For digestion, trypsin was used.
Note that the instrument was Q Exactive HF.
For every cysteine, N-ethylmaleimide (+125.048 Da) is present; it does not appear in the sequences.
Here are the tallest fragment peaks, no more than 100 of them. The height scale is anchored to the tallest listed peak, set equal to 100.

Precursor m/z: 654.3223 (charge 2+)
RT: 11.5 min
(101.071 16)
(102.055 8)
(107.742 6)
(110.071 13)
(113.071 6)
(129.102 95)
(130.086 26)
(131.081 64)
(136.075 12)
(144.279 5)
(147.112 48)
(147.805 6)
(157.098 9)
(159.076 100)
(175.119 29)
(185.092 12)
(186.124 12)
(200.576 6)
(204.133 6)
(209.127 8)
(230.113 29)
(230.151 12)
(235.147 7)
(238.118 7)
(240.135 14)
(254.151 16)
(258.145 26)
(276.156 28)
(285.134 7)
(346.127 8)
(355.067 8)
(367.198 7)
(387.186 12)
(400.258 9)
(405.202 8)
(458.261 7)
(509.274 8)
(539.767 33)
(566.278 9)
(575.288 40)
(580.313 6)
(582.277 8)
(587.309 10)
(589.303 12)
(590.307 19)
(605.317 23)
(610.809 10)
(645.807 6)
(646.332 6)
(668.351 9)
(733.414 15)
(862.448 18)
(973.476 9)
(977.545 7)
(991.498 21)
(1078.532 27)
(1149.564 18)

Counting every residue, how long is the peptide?
12 residues in total.

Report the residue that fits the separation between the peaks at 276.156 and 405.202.
Gap 129.046: glutamate (E), residue mass 129.043.

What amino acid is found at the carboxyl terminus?
Residue: lysine (K).

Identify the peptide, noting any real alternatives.
SAASEEKSLEEK (confident)

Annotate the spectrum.
102.055 -> imm(E); 129.102 -> y1-H2O; 130.086 -> y1-NH3; 131.081 -> a2; 147.112 -> y1; 159.076 -> b2; 230.113 -> b3; 258.145 -> y2-H2O; 276.156 -> y2; 346.127 -> SEE internal; 387.186 -> y3-H2O; 405.202 -> y3; 458.261 -> EKSL internal; 539.767 -> y9^2; 566.278 -> y10-H2O^2; 575.288 -> y10^2; 587.309 -> y5-H2O; 605.317 -> y5; 610.809 -> y11^2; 645.807 -> prec-NH3^2; 733.414 -> y6; 862.448 -> y7; 973.476 -> y8-H2O; 991.498 -> y8; 1078.532 -> y9; 1149.564 -> y10

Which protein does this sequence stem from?
Titin (Ttn, A0A8I5ZUN3), residues 32863 to 32874.

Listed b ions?
b2 and b3.

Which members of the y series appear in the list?
y1, y2, y3, y5, y6, y7, y8, y9, y10 and y11.